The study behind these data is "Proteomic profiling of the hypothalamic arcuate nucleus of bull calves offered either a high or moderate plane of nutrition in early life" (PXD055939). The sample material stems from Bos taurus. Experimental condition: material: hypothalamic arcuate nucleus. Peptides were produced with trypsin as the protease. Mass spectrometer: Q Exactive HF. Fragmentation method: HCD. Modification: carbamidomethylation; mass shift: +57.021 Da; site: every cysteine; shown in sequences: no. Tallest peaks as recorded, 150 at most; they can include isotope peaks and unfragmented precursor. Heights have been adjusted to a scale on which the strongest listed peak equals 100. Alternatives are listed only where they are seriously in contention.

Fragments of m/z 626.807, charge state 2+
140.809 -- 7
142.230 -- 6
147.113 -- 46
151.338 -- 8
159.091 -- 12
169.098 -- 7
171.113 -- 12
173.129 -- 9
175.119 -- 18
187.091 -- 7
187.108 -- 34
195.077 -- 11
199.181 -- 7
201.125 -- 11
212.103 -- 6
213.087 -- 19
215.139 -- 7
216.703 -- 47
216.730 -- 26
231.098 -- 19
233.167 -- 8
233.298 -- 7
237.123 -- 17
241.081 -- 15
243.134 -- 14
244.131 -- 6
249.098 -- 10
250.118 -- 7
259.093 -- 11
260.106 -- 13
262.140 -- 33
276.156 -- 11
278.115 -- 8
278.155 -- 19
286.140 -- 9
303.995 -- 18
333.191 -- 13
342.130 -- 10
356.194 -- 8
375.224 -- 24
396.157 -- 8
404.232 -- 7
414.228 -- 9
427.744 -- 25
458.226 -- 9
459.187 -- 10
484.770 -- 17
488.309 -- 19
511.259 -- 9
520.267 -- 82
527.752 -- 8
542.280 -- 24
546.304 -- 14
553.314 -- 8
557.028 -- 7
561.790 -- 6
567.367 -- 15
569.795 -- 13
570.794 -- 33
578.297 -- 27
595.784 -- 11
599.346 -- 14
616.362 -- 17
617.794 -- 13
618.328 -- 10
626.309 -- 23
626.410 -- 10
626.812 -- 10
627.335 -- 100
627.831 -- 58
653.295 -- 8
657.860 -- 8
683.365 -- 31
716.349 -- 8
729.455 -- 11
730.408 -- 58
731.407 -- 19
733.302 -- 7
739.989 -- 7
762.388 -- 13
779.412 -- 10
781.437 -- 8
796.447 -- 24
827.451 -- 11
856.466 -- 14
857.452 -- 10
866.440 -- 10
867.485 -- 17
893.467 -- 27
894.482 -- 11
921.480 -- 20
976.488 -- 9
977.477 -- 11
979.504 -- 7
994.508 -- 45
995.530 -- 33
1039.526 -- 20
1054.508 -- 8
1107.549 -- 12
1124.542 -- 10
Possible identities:
#1 EETYNQLLDK | 99%
Modified residues: none | Chemical formula: C54H85N13O21 | Matched intensity: 23% | Cleavages seen: 8 of 9 | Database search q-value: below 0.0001 | Protein match: Microtubule actin crosslinking factor 1 (MACF1, A0AAA9T0L5) | Location: 6489-6498 | Observed mass: 1251.599 Da | Order not fixed by the main ion series: none
Peak identities: y1+ = 147.113; a2+ = 231.098; b2-H2O+ = 241.081; y2-H2O+ = 244.131; b2+ = 259.093; y2+ = 262.140; b3-H2O+ = 342.130; internal-NQL = 356.194; y3+ = 375.224; y4+ = 488.309; y5-NH3+ = 599.346; y5+ = 616.362; precursor-H2O++ = 617.794; y6+ = 730.408; y6+ isotope = 731.407; y7+ = 893.467; y8+ = 994.508